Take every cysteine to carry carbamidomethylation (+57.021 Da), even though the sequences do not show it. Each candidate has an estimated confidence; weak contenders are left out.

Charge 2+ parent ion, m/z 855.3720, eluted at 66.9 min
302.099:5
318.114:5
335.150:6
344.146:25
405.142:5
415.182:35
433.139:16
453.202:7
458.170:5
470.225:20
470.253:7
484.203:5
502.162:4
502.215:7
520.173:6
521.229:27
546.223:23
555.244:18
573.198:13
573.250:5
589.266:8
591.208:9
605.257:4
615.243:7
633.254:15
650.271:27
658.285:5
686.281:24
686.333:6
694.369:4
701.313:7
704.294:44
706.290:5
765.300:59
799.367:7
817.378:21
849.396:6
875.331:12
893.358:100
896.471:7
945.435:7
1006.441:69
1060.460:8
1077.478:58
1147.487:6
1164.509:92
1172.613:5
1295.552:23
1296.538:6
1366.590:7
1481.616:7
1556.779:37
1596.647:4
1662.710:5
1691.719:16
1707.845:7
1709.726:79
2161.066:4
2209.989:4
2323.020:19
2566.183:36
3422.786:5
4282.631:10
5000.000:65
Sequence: IDDAMSAIQDEWCR (0.65); IDDAMSALQDEWCR (0.35)
The I/L forms fit the peaks equally well.
Fragment assignments (best match): 302.10 int DDA; 318.11 int DAM; 335.15 y2; 344.15 b3; 405.14 int DAMS; 415.18 b4; 433.14 int DDAM; 521.23 y3; 546.22 b5; 605.26 a6; 615.24 b6-H2O; 633.25 b6; 650.27 y4; 686.28 b7-H2O; 704.29 b7; 765.30 y5; 799.37 b8-H2O; 817.38 b8; 893.36 y6; 945.44 b9; 1006.44 y7; 1060.46 b10; 1077.48 y8; 1147.49 y9-NH3; 1164.51 y9; 1295.55 y10; 1366.59 y11; 1481.62 y12; 1596.65 y13; 1709.73 precursor

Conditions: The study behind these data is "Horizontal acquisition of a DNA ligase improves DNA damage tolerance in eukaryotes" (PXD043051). Organism of origin: Adineta vaga. Sample conditions: material: whole animal soluble protein extract. Peptides were produced with trypsin as the protease. Source instrument: timsTOF Pro.